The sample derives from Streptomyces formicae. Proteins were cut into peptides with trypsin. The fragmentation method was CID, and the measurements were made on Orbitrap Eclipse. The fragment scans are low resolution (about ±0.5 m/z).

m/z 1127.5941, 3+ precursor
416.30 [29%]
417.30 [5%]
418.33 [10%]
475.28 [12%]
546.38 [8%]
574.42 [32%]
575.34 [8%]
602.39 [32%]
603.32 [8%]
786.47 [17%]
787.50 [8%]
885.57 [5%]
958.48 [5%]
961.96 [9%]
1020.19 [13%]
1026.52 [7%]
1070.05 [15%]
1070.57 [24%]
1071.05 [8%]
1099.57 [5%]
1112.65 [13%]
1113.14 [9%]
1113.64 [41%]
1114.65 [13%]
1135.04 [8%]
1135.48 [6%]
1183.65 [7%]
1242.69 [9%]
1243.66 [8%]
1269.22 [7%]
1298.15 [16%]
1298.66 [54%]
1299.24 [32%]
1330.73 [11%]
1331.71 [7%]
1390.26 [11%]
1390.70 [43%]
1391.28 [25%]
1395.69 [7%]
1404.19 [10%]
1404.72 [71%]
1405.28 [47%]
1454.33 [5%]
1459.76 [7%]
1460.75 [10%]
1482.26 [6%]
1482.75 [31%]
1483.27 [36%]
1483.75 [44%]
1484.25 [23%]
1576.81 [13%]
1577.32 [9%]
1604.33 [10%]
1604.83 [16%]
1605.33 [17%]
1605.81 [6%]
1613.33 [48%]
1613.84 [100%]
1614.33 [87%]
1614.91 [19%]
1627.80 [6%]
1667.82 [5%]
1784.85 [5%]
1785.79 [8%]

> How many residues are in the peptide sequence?
Residue count: 30.

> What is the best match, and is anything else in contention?
[TMTpro]-LGVPDVLDETPRPVEEFAPGLGADADALGR 99%

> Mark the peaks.
ion	m/z
y4	416.30
y6	602.39
y10	958.48
y12	1112.65
y14	1330.73
y15	1459.76
y18	1784.85
y21^2	1070.05
y25^2	1298.15
y27^2	1404.19
y29^2	1482.26
b1	418.33
b2	475.28
b3	574.42
b5	786.47
b6	885.57
b8	1113.64
b9	1242.69
b16^2	1026.52
b17^2	1099.57
b18^2	1135.48
b24^2	1390.70
b26^2	1483.75
b29^2	1604.33
a3	546.38
b15^2 or y19-18^2	961.96
y4 isotope	417.30
b3 isotope	575.34
y6 isotope	603.32
b5 isotope	787.50
b8 isotope	1114.65
b9 isotope	1243.66
y14 isotope	1331.71

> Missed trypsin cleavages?
It has none.